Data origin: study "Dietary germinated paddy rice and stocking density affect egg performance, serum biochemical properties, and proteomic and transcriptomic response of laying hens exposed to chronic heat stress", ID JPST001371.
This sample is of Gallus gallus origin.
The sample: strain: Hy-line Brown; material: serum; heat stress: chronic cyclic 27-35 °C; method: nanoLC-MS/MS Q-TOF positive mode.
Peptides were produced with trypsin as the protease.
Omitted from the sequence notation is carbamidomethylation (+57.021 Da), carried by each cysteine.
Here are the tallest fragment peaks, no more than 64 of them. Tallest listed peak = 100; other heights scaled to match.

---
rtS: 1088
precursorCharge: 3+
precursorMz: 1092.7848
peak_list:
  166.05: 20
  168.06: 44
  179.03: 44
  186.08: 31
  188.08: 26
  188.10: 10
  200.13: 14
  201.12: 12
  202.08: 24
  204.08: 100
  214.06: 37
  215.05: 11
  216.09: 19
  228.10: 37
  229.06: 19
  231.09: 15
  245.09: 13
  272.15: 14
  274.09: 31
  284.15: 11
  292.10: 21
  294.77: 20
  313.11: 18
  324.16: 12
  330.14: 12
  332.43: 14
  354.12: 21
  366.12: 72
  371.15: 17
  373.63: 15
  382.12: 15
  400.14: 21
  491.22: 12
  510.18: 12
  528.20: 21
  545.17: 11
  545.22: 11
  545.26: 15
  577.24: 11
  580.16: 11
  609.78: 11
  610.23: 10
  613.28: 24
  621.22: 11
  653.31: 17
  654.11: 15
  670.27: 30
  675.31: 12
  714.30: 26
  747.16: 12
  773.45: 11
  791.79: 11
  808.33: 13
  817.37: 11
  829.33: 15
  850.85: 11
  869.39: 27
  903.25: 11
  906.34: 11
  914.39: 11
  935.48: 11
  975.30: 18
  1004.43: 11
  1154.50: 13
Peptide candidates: {"QSNSQYM(+15.99)ASSYLSLSASDWSSHETYTCR(+14.02)": "35%", "other": "65%"}
Fragment annotation:
| m/z | ion |
|---|---|
| 188.10 | a2 |
| 216.09 | b2 |
| 313.11 | b3-NH3 |
| 330.14 | b3 |
| 400.14 | b4-NH3 |
| 528.20 | b5-NH3 |
| 545.22 | b5 |
| 613.28 | y4 |
| 714.30 | y5 |
| 850.85 | y14++ |
| 1154.50 | y9 |